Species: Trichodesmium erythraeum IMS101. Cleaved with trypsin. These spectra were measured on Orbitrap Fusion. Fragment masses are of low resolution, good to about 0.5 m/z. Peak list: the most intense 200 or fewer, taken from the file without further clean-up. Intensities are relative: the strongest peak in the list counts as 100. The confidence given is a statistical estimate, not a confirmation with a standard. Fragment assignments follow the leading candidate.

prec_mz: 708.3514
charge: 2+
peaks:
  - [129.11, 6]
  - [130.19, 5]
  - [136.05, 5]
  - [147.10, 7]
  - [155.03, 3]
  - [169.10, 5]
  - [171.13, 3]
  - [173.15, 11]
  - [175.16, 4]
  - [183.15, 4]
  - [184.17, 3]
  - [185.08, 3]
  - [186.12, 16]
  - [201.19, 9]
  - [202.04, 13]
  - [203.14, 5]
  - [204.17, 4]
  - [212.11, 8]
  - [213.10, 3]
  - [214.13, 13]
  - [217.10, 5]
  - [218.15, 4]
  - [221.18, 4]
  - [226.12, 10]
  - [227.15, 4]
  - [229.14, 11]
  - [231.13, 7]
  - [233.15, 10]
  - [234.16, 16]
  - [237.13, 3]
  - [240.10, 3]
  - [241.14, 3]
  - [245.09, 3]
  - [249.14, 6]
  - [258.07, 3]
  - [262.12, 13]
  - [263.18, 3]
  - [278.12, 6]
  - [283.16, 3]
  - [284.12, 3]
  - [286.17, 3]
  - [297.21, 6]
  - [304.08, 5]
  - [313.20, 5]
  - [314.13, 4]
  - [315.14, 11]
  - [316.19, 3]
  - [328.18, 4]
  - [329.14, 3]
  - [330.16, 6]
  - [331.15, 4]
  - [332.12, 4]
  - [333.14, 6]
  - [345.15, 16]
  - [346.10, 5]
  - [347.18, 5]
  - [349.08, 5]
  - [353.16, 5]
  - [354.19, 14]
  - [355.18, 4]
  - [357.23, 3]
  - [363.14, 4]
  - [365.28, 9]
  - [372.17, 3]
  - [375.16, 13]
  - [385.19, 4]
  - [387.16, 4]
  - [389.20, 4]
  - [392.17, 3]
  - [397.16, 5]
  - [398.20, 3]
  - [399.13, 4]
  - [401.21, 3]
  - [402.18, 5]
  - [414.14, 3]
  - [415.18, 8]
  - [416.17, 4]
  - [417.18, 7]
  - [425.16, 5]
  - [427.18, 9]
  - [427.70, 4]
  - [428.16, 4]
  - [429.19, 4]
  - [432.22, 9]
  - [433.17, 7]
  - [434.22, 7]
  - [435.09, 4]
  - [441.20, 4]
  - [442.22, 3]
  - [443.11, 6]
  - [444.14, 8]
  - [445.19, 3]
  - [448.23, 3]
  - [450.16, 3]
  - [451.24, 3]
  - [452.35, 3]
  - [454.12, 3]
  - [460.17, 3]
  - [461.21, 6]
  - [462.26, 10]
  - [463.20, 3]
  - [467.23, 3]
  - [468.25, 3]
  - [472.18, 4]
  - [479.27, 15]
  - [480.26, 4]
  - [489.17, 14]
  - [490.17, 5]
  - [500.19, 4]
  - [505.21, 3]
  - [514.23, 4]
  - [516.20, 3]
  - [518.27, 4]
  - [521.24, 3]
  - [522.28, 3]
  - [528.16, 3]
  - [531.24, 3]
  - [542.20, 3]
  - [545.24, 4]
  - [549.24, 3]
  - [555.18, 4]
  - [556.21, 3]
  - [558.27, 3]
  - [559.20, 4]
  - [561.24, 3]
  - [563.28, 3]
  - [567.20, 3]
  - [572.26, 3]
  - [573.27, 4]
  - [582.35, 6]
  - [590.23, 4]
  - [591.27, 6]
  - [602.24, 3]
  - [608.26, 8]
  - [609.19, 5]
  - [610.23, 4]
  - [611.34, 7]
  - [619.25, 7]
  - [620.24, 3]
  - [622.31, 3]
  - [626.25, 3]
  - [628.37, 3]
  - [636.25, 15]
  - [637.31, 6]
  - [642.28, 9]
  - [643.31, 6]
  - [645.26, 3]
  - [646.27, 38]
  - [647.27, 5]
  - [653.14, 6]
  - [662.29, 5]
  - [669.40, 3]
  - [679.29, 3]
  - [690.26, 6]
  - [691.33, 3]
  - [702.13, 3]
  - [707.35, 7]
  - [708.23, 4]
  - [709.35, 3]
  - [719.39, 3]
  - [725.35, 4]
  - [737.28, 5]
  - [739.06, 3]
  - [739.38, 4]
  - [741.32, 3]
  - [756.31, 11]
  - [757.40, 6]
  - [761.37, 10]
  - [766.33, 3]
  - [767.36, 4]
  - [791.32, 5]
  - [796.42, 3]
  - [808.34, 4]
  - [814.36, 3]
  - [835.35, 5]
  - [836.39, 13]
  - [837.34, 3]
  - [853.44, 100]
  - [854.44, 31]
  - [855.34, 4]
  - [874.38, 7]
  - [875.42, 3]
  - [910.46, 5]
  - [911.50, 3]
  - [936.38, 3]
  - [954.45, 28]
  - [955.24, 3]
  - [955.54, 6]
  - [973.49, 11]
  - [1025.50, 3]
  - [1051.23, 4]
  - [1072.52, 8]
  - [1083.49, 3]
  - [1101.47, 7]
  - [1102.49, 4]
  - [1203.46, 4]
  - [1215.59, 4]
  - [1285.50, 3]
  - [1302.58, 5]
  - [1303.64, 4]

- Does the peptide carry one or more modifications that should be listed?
  Modifications to report: none.

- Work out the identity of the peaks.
  147.10: y1+
365.28: y3+
479.27: y4+
642.28: y5+
756.31: y6+
853.44: y7+
427.18: y7++
954.45: y8+
1215.59: y10+
1302.58: y11+
201.19: b2+
315.14: b3+
462.26: b4+
563.28: b5+
836.39: y7-NH3+
1083.49: y9-H2O+
183.15: b2-H2O+
545.24: b5-H2O+
173.15: a2+
434.22: a4+
136.05: Y immonium
463.20: b4+ isotope
480.26: y4+ isotope
837.34: y7-NH3+ isotope
854.44: y7+ isotope
1303.64: y11+ isotope

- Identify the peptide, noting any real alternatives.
  - ISNFTPNYNFAK | secure, 99%

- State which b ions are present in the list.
  b2, b3, b4 and b5.

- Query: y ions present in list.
  y1, y3, y4, y5, y6, y7, y8, y10 and y11.

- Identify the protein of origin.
  Oxidoreductase, molybdopterin binding (Tery_0060, Q11AA1), residues 67 to 78.

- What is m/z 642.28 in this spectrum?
  m/z 642.28 is labelled y5+, which refers to the last 5 residues (YNFAK), charge 1+.